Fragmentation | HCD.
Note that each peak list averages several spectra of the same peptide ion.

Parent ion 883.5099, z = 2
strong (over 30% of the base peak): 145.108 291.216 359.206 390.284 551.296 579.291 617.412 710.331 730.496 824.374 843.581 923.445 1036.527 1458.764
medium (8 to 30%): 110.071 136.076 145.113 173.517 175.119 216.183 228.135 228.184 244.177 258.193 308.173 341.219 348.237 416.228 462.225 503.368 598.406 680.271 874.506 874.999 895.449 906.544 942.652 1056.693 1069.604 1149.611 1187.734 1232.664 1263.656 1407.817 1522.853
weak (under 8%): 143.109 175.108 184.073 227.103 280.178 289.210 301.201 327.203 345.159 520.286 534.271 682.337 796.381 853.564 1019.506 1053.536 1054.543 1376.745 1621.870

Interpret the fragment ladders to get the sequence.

The uncharged mass of the precursor at m/z 883.5099 (2+) is 1765.005 Da.

y series, C-terminal residue first, counted from water plus a proton (19.018):
y1 291.216: +272.198 = K(+144.10)
y2 390.284: +99.068 = V
y3 503.368: +113.084 = L/I
y4 617.412: +114.044 = N
y5 730.496: +113.084 = L/I
y6 843.581: +113.085 = L/I
y7 942.652: +99.071 = V
y8 1056.693: +114.041 = N
y9 1187.734: +131.041 = M
y11 1407.817: +220.083 = perhaps G + Y (order unknown)
y12 1522.853: +115.036 = D
The whole peptide (MH+) lies 243.16 above the last y ion, matching V with the terminal +144.10

Series: b; read from: N-terminus; start: a proton (1.007):
b1 244.177: +243.170 = V with the terminal +144.10
b2 359.206: +115.029 = D
b3 416.228: +57.022 = G
b4 579.291: +163.063 = Y
b5 710.331: +131.040 = M
b6 824.374: +114.043 = N
b7 923.445: +99.071 = V
b8 1036.527: +113.082 = L/I
b9 1149.611: +113.084 = L/I
b10 1263.656: +114.045 = N
b11 1376.745: +113.089 = L/I
Remainder from the last b ion to MH+ minus water: 371.26 = perhaps K(+144.10) + V (order unknown)

This spectrum was matched to [iTRAQ4plex]-VDGYMNVILNIVK[iTRAQ4plex], which has a computed mass of 1765.005 Da. Telling L from I takes more than these masses.

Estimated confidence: very high
Peak labels: 136.076 = Imm-Y; 145.108 = intact tag; 216.183 = a1; 228.135 = internal LN; 244.177 = b1; 291.216 = y1; 327.203 = internal NVI; 341.219 = internal ILN; 345.159 = internal MNV; 359.206 = b2; 390.284 = y2; 416.228 = b3; 503.368 = y3; 551.296 = a4; 579.291 = b4; 617.412 = y4; 682.337 = a5; 710.331 = b5; 730.496 = y5; 796.381 = a6; 824.374 = b6; 843.581 = y6; 874.506 = prec-H2O++; 874.999 = prec-NH3++; 895.449 = a7; 923.445 = b7; 942.652 = y7; 1019.506 = b8-NH3; 1036.527 = b8; 1056.693 = y8; 1149.611 = b9; 1187.734 = y9; 1263.656 = b10; 1376.745 = b11; 1407.817 = y11; 1522.853 = y12